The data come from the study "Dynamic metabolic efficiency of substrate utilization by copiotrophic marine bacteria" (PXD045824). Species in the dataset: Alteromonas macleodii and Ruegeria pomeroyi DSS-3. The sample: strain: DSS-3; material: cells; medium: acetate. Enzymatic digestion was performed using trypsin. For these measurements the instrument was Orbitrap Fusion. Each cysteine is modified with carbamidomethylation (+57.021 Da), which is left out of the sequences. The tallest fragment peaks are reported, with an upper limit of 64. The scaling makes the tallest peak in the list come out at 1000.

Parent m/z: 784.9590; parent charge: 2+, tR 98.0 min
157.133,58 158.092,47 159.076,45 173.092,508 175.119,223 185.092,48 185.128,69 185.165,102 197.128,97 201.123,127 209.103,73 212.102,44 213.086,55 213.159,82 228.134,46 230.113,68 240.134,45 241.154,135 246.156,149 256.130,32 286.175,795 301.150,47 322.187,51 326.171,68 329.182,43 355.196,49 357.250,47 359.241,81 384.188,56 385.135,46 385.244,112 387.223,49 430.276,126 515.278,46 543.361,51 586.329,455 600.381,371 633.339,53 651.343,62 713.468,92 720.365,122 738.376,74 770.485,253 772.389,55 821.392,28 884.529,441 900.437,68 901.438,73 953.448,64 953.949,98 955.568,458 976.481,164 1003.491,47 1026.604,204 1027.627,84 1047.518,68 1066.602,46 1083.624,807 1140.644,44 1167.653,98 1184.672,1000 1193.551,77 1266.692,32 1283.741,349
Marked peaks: 1184.672 (y13); 1083.624 (y12); 286.175 (b3); 173.092 (b2); 955.568 (y10); 884.529 (y9); 600.381 (y6); 1283.741 (y14); 770.485 (y8); 175.119 (y1); 1026.604 (y11); 246.156 (y2); 201.123 (int(VT)); 430.276 (y4); 385.244 (b4); 185.165 (int(IV-28)); 1167.653 (y13-17); 713.468 (y7); 213.159 (int(IV)); 359.241 (y3); 185.128 (int(AI)); 230.113 (int(TGA)); 157.133 (int(AI-28)); 543.361 (y5); 158.092 (y1-17); 301.150 (int(TGAA)); 357.250 (a4); 1066.602 (y12-17); 228.134 (int(GIG)); 159.076 (int(TG)); 212.102 (int(TGA-18)); 329.182 (int(VTGA))
Proposed sequence: TAIVTGAANGIGLAIAR
Reliability: confident, 99%
Alternative assignments: n/a
PTMs: none
Molecular formula: C68H121N21O21
Error: -0.7 ppm
Share of listed intensity explained: 74%
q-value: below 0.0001
Protein: 7-alpha-hydroxysteroid dehydrogenase, putative (SPO3654, Q5LMA9)
Protein positions: 9-25
Precursor neutral mass: 1567.903 Da
Stretches of unproven order: T1-A2
Probable co-eluting peptide: AHLETVSPDDGALAGFADPNLSR, charge 3, m/z 785.05; its peaks: 209.103 (b2); 322.187 (b3); 586.329 (y5); 651.343 (b6); 738.376 (b7); 772.389 (y7); 976.481 (y9); 1047.518 (y10)